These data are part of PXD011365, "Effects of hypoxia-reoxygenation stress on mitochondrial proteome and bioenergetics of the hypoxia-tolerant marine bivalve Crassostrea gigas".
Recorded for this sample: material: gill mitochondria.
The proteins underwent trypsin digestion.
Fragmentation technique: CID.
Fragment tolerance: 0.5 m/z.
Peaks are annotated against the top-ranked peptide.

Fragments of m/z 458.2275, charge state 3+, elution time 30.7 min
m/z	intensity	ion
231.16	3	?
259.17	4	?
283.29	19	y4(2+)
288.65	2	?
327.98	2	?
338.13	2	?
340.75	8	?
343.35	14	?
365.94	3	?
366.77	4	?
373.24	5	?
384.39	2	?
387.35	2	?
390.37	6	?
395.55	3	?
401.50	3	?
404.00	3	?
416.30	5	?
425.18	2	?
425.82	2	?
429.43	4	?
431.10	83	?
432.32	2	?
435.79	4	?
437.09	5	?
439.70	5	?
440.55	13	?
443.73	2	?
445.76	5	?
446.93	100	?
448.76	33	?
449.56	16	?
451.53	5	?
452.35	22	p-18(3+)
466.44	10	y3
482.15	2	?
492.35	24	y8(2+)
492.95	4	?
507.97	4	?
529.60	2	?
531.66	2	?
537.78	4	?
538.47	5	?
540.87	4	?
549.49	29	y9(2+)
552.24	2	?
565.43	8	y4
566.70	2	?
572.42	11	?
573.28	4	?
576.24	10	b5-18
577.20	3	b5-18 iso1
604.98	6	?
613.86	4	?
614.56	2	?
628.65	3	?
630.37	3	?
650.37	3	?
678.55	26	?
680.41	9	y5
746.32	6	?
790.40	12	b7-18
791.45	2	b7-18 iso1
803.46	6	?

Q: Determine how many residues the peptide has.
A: A total of 11 residues.

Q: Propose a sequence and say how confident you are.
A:
1) QFNGM(ox)VDVYRK | confident

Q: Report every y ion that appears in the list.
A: y3, y4, y5, y8 and y9.

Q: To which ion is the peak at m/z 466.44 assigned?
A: Ion: y3. m/z: 466.44. Corresponds to the last 3 residues (YRK), charge 1+.

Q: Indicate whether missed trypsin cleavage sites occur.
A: 1, on the C-terminal side of R10.

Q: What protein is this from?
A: ADP/ATP translocase (CGI_10025401, K1R0Y9), residues 155 to 165 (other genes whose proteins hold it: 2).